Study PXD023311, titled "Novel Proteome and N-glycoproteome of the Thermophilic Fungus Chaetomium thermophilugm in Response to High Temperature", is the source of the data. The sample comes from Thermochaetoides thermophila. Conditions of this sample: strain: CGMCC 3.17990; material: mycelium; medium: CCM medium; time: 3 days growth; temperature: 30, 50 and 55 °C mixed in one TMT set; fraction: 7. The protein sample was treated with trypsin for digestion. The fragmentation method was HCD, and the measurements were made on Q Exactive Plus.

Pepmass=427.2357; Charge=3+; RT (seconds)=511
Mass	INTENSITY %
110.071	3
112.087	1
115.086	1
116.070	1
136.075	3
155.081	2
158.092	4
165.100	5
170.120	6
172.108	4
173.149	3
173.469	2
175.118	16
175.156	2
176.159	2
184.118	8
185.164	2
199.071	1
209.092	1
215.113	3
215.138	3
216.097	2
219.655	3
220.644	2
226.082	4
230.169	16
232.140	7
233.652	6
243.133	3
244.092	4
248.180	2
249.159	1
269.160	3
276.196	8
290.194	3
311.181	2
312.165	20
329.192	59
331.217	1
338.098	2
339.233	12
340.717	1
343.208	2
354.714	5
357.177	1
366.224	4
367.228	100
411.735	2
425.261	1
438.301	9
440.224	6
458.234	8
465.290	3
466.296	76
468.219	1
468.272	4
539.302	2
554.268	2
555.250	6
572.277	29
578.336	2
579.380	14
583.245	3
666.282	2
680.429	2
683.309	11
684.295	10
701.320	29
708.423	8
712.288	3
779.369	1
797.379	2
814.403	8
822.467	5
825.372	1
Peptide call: [TMT6plex]-HVLENEPGR [confident, 99%]
Modified residues: a TMT 6/10/11-plex tag on the N-terminus
Calculated monoisotopic mass: 1278.6883 Da
Precursor error: -2.4 ppm
Share of listed intensity explained: 87%
Bonds covered: 8 of 8
Protein: Pyruvate dehydrogenase complex protein X component, mitochondrial (CTHT_0025050, G0S5Q0)
Species: Chaetomium thermophilum
Ions assigned:
* 110.071 = imm H
* 112.087 = imm R-NH3
* 155.081 = internal PG
* 158.092 = y1-NH3
* 165.100 = y3²⁺
* 175.118 = y1
* 184.118 = b1²⁺
* 215.113 = y2-NH3
* 215.138 = internal LE-CO
* 216.097 = internal EN-CO
* 226.082 = internal EN-H2O
* 230.169 = cleaved tag
* 232.140 = y2
* 233.652 = b2²⁺
* 243.133 = internal LE
* 244.092 = internal EN
* 290.194 = b3²⁺
* 311.181 = y3-H2O
* 312.165 = y3-NH3
* 329.192 = y3
* 339.233 = a1
* 354.714 = b4²⁺
* 357.177 = internal LEN
* 367.228 = b1
* 411.735 = b5²⁺
* 438.301 = a2
* 440.224 = y4-H2O
* 458.234 = y4
* 466.296 = b2
* 554.268 = y5-H2O
* 555.250 = y5-NH3
* 572.277 = y5
* 579.380 = b3
* 680.429 = a4
* 683.309 = y6-H2O
* 684.295 = y6-NH3
* 701.320 = y6
* 708.423 = b4
* 797.379 = y7-NH3
* 814.403 = y7
* 822.467 = b5